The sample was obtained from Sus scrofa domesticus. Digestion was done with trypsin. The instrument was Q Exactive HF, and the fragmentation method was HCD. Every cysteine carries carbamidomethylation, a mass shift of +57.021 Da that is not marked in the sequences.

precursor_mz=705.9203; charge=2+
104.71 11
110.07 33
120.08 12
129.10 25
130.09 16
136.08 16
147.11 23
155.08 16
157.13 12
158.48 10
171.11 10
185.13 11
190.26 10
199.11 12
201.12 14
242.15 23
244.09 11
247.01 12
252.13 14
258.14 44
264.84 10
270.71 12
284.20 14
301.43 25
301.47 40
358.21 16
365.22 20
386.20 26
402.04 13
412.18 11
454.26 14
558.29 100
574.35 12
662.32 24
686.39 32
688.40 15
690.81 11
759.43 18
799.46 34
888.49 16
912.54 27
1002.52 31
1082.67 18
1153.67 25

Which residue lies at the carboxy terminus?
Residue: lysine (K).

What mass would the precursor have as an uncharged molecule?
Mass (neutral) 1409.826 Da, computed as (m/z − 1.00728) × 2.

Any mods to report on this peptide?
No.

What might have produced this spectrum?
* SGIAGLLLKPANEK (confidence 0.99)

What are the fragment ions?
558.29 [y5], 258.14 [b3], 799.46 [y7], 686.39 [y6], 912.54 [y8], 386.20 [b5], 129.10 [y1-H2O], 242.15 [internal-GIA], 147.11 [y1], 1082.67 [y10], 358.21 [a5], 130.09 [y1-NH3], 284.20 [internal-GLL], 412.18 [internal-PANE]
Likely interfering peptide: EPALNEANLSNLK (2+, m/z 706.87): 574.35 [y5], 688.40 [y6], 759.43 [y7], 1002.52 [y9]